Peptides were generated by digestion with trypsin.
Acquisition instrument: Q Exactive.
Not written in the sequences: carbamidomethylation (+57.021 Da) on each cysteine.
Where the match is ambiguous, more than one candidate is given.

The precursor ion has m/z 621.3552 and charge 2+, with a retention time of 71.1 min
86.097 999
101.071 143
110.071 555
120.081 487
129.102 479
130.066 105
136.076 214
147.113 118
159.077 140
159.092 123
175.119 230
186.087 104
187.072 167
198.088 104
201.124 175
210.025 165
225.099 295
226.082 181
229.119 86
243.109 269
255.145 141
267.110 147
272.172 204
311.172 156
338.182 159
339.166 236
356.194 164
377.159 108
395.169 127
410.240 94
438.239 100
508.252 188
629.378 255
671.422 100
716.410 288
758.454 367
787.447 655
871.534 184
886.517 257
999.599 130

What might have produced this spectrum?
QNLVASPFIPR
ID confidence: firm, 99%
Alternatives: -

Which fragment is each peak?
mz,ion
86.097,immonium L/I
101.071,a1
120.081,immonium F
159.077,internal AS
175.119,y1
225.099,b2-H2O
226.082,b2-NH3
243.109,b2
255.145,y2-NH3
272.172,y2
338.182,b3-H2O
339.166,b3-NH3
356.194,b3
438.239,b4-NH3
629.378,y5
716.410,y6
787.447,y7
886.517,y8
999.599,y9